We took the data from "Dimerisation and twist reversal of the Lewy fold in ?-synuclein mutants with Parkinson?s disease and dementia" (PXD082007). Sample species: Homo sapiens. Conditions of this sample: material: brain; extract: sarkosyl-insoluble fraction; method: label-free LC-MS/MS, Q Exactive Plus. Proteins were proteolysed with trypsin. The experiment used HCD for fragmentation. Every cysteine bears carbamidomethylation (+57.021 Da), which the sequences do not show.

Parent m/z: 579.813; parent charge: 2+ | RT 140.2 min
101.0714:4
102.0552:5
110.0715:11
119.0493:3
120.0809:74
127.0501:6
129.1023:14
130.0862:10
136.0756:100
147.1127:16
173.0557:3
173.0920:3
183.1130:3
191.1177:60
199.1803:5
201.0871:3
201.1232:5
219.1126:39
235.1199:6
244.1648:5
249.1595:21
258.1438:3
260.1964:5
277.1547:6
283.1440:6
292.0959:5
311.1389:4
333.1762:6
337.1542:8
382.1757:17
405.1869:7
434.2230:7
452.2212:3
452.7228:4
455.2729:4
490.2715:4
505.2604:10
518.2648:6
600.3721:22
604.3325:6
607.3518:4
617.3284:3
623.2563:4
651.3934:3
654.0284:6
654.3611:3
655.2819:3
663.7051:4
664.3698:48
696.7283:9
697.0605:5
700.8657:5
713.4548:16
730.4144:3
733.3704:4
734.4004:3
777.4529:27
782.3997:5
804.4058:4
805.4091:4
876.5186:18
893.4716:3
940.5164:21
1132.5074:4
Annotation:
| m/z | ion |
|---|---|
| 147.1127 | y1 +K |
| 260.1964 | y2 +I |
| 607.3518 | y5 +SM(+15.99)L |
| 664.3698 | y6 +G |
| 777.4529 | y7 +L |
| 940.5164 | y8 +Y |
| 219.1126 | b2 +AF |
| 382.1757 | b3 +Y |
| 129.1023 | y1-H2O |
| 130.0862 | y1-NH3 |
| 600.3721 | y6-CH4SO |
| 713.4548 | y7-CH4SO |
| 876.5186 | y8-CH4SO |
| 191.1177 | a2 |
| 249.1595 | internal YL-CO |
| 258.1438 | internal LGS |
| 277.1547 | internal YL |
| 283.1440 | internal FY-CO |
| 292.0959 | internal GSM(+15.99) |
| 311.1389 | internal FY |
| 120.0809 | imm. F |
| 136.0756 | imm. Y |
Peptide candidates: {"AFYLGSM(+15.99)LIK": 0.99}
Chemical formula: C55H87N11O14S | Theoretical neutral mass: 1157.6155 Da | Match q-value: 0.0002 | From protein: Ankyrin repeat and sterile alpha motif domain-containing protein 1B (ANKS1B, Q7Z6G8)
Looks chimeric with: GDYYRYLAEVATGEK, 3+, precursor 578.95. Ions: b2 173.0557, y3 333.1762, y4 434.2230, y5 505.2604, y6 604.3325, b5 655.2819, y7 733.3704, y8 804.4058